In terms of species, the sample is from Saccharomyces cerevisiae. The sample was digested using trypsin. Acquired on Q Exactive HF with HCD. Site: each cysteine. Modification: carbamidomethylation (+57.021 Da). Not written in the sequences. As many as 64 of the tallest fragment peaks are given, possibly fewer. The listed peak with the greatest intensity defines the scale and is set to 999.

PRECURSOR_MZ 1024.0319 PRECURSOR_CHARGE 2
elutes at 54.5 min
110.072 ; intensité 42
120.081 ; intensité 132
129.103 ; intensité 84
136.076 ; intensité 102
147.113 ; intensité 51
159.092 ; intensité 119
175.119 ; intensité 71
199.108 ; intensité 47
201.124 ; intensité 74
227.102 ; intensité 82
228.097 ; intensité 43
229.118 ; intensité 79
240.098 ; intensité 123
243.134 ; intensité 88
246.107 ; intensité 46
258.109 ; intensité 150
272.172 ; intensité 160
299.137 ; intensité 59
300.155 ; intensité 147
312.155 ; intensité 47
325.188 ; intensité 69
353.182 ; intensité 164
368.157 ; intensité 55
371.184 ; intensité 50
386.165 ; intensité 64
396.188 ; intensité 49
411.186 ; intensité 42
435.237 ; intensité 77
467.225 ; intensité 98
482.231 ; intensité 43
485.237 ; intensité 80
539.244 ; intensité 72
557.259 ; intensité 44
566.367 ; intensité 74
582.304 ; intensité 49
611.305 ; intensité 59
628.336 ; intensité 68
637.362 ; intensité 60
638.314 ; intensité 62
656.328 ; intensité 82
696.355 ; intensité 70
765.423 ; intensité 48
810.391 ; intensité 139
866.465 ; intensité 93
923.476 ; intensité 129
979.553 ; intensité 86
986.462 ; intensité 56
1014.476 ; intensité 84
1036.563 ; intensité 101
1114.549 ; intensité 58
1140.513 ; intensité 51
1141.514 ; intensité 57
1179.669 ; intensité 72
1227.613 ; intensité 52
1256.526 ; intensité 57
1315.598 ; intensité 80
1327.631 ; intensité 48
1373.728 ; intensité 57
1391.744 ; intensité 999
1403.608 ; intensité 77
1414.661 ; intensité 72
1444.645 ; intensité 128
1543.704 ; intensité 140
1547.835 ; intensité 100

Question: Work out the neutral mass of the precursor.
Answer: Take the m/z, subtract 1.00728, multiply what remains by 2, and you get 2046.049 Da.

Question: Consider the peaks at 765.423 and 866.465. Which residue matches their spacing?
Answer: The match is threonine (T): gap 101.042, residue mass 101.048.

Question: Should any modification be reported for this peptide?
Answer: No.

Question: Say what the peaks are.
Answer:
ion	m/z
y1	147.113
y5	637.362
y6	765.423
y7	866.465
y8	979.553
y10	1179.669
y12	1391.744
y14	1547.835
b2	258.109
b5	557.259
b6	656.328
y1-H2O	129.103
y12-H2O	1373.728
b2-H2O	240.098
b3-H2O	353.182
b4-H2O	482.231
b5-H2O	539.244
b6-H2O	638.314
a6	628.336
SI internal	201.124
LE internal	243.134
LEG internal	300.155
VPD internal	312.155
immonium F	120.081

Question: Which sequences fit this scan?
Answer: EQLEGVPDSILTQFETIK (confidence 0.99)

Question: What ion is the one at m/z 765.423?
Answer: m/z 765.423 is identified as y6, representing the last 6 residues (QFETIK), charge 1+.